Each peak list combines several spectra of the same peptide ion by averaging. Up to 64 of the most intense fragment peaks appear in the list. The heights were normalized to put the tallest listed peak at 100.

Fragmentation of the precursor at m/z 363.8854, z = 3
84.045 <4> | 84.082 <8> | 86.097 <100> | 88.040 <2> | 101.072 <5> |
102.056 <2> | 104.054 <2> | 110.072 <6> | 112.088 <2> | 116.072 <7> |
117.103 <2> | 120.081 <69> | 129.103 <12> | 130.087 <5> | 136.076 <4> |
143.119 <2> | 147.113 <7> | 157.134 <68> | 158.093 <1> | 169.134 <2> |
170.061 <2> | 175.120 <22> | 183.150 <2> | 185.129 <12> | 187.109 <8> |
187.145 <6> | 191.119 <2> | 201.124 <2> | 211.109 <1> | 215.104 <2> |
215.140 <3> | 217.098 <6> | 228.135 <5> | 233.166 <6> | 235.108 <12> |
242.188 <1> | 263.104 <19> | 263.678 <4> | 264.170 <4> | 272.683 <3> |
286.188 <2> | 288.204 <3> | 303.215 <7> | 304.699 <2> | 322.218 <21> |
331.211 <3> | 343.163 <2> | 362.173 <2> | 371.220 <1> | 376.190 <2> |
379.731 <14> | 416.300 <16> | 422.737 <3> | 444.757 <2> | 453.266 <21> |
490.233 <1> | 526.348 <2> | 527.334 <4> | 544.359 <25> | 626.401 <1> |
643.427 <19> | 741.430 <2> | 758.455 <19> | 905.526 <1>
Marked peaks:
175.120  y_1
303.215  y_2
416.300  y_3
544.359  y_4
272.683  y_4^2
643.427  y_5
322.218  y_5^2
758.455  y_6
379.731  y_6^2
905.526  y_7
453.266  y_7^2
185.129  b_2
158.093  y_1-17
286.188  y_2-17
526.348  y_4-18
527.334  y_4-17
264.170  y_4-17^2
626.401  y_5-17
741.430  y_6-17
371.220  y_6-17^2
444.757  y_7-17^2
157.134  a_2
187.109  DV-28 internal
215.104  DV internal
228.135  VQ internal
235.108  FD-28 internal
242.188  IK internal
263.104  FD internal
343.163  DVQ internal
362.173  FDV internal
376.190  LFD internal
490.233  FDVQ internal
84.045  immonium Q-17
84.082  immonium K-17
86.097  immonium L/I
88.040  immonium D
101.072  immonium Q
112.088  immonium R-17
120.081  immonium F
Leading candidate: ALFDVQIKR
Confidence: 99%
Elemental formula: C50H84N14O13 | Organism: Escherichia coli | Order not shown by the fragments: A1-L2

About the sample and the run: Derived from Escherichia coli. Method used for fragmentation: HCD.